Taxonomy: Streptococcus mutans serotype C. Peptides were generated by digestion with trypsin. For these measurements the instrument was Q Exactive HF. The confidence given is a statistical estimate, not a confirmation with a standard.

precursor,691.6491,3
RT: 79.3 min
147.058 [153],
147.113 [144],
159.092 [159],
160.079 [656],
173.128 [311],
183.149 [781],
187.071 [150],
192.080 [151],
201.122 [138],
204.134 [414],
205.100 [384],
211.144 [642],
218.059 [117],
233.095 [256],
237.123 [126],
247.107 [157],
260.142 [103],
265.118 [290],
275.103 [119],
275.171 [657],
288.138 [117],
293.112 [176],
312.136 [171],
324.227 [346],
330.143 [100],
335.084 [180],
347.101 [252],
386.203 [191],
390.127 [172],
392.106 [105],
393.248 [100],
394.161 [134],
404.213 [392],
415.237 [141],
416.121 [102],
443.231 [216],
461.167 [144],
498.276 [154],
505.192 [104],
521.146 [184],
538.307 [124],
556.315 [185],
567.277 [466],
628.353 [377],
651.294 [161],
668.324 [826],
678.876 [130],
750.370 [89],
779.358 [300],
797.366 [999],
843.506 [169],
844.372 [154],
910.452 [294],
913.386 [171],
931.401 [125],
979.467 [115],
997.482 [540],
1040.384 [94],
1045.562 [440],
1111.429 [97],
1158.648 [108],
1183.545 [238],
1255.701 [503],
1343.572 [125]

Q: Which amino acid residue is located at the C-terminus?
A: Lysine (K)

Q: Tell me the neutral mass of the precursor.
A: A neutral mass of 2071.925 Da follows from (m/z − 1.00728) × 3.

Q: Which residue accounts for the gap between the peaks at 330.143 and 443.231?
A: Difference 113.088, in line with leucine or isoleucine (L/I) (residue mass 113.084).

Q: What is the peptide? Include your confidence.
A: {"MTPILC(pam)C(cam)GESLETYEAGK": "90%"}

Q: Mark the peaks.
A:
y7	797.37
y6	668.32
internal PI-CO	183.15
y3	275.17
internal PI	211.14
y9	997.48
y5	567.28
y2	204.13
y4	404.21
a2	205.10
internal PIL	324.23
internal SL-CO	173.13
y7-H2O	779.36
y8	910.45
internal TY	265.12
b2	233.10
internal C(cam)GE	347.10
y11	1183.55
b4	443.23
y4-H2O	386.20
b5	556.32
internal C(pam)C(cam)GE	521.15
internal C(pam)C(cam)	335.08
internal YE	293.11
b3-H2O	312.14
y6-NH3	651.29
internal TY-H2O	247.11
internal PILC(pam)	498.28
internal GE	187.07
y1	147.11
a4	415.24
internal SL	201.12
internal ETY	394.16
internal TY-CO	237.12
y12	1343.57
b5-H2O	538.31
internal YE-H2O	275.10
internal LC(pam)	288.14
internal C(cam)G	218.06
y9-H2O	979.47
internal C(pam)C(cam)G	392.11
internal LC(pam)C(cam)G	505.19
internal LC(pam)-CO	260.14
b3	330.14

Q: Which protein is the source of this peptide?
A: Triosephosphate isomerase (tpiA, P72484), residues 122 to 139.